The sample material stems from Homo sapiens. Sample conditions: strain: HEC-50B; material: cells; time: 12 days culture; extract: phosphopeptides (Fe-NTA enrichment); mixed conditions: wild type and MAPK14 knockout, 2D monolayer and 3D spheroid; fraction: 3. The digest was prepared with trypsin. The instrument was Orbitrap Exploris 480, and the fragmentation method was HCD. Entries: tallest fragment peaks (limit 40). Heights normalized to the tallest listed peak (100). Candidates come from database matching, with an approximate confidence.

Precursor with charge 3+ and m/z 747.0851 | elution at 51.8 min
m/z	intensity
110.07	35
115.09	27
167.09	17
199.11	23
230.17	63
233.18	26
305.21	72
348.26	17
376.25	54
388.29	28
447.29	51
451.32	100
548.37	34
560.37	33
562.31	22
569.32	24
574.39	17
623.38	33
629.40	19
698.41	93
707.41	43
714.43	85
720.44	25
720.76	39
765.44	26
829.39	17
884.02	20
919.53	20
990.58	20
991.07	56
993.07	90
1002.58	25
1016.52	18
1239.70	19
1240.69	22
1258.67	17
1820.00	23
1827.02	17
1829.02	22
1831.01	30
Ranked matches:
  [TMTpro]-AALS[Phospho]EEELEK[TMTpro]K[TMTpro]: 99%
Theoretical neutral mass: 2238.2330 Da
Explained intensity: 33%
Cleavages seen: 4 of 10
Source protein: Eukaryotic translation initiation factor 4 gamma 1 (EIF4G1, Q04637)
Species: Homo sapiens
Measured neutral mass: 2238.233 Da
Annotation: 451.32 -> y1+, 376.25 -> b1+, 447.29 -> b2+, 560.37 -> b3+, 629.40 -> b4-H3PO4+, 1016.52 -> b7-H3PO4+, 1258.67 -> b9-H3PO4+, 348.26 -> a1+, 714.43 -> precursor-H3PO4+++, 305.21 -> cleaved tag